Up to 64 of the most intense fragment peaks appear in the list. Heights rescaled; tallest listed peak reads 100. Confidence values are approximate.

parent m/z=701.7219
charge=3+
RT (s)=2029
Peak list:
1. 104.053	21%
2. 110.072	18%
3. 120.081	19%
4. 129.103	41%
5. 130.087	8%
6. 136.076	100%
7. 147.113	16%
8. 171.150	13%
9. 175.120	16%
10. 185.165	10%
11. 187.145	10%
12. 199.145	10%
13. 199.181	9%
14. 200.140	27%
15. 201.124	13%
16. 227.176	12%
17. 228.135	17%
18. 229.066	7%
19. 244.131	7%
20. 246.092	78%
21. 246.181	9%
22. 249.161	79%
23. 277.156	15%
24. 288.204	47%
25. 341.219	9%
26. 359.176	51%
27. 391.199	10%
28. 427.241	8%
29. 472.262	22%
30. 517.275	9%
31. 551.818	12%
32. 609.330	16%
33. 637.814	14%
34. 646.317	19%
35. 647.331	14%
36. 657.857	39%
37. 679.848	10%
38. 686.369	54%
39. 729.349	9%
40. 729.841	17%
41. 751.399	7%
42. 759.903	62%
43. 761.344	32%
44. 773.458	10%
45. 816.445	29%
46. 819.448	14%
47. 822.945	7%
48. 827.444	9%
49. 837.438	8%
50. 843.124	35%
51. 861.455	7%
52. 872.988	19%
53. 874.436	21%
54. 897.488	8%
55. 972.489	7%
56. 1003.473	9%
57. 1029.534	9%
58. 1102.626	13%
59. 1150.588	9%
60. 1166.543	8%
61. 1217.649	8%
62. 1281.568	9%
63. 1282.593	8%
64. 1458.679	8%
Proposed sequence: MNILIFGPN(+0.98)GSGKGTQGALVK - confident, 99%
Molecular formula: C93H155N25O28S
Intensity explained: 43%
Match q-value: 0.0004
Order not shown by the fragments: M1-N2, G10-K13, G14-L19
Annotation: 104.053 -> imm. M, 120.081 -> imm. F, 129.103 -> y1-H2O, 130.087 -> y1-NH3, 147.113 -> y1, 229.066 -> b2-NH3, 246.092 -> b2, 246.181 -> y2, 341.219 -> int. NIL, 359.176 -> b3, 472.262 -> b4, 551.818 -> y12++, 609.330 -> y13++, 657.857 -> y14++, 686.369 -> y15++, 759.903 -> y16++, 773.458 -> y8, 816.445 -> y17++, 872.988 -> y18++, 1102.626 -> y12, 1217.649 -> y13

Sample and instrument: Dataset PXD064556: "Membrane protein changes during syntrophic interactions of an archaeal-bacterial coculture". The study covers Nitratidesulfovibrio vulgaris str. Hildenborough and Methanococcus maripaludis S2. Recorded for this sample: material: whole cells; medium: CCMA medium, anaerobic, 37 °C; time: stationary phase. The peptides result from digestion with trypsin. Tandem mass spectra were obtained on Orbitrap Exploris 480 by means of HCD fragmentation.